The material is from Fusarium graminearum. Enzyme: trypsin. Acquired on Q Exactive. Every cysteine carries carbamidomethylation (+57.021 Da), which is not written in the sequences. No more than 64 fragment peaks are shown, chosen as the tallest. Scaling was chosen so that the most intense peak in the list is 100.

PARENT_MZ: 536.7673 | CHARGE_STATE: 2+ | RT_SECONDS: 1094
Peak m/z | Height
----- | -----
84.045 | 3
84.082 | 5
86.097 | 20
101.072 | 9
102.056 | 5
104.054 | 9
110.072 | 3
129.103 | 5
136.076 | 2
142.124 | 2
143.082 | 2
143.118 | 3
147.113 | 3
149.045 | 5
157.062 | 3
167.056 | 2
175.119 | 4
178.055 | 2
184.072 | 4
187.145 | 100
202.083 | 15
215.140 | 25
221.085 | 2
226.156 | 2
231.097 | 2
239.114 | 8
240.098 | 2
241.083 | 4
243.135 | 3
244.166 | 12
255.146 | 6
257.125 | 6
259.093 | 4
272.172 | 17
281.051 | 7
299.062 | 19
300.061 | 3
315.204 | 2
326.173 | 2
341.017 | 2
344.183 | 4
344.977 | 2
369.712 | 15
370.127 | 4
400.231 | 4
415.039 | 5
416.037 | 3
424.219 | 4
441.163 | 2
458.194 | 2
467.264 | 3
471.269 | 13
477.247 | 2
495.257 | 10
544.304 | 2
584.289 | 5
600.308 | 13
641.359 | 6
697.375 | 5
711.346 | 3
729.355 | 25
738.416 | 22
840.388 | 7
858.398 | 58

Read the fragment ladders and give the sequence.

Since the precursor at m/z 536.7673 has charge 2+, its neutral mass is 1071.520 Da.

y ladder from the C-terminus, baseline water + proton = 19.018:
y1 175.119: +156.101 = R
y2 272.172: +97.053 = P
y3 400.231: +128.059 = Q
y4 471.269: +71.038 = A
y5 600.308: +129.039 = E
y6 729.355: +129.047 = E
y7 858.398: +129.043 = E
Final y -> MH+: 214.13 = a gap that fits L/I + T (order open)

Reading from the N-terminal end, the b series starts at a proton (1.007):
b2 215.140: +214.133 = a gap that fits L/I + T (order open)
b3 344.183: +129.043 = E

These steps get as far as <214.133>EEEAQPR, leaving the gaps open.

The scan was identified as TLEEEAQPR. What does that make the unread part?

TL accounts for the 214.133 gap (calc. 214.132).
Total: 1071.520 Da calculated, 1071.520 Da from the precursor.

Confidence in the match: 99%
Fragment assignments:
84.05 immonium E-H2O
86.10 immonium L/I
101.07 immonium Q
102.06 immonium E
175.12 y1
187.15 a2
215.14 b2
231.10 int. EE-CO
241.08 int. EE-H2O
243.14 int. LE
255.15 y2-NH3
259.09 int. EE
272.17 y2
326.17 b3-H2O
344.18 b3
400.23 y3
471.27 y4
600.31 y5
711.35 y6-H2O
729.36 y6
840.39 y7-H2O
858.40 y7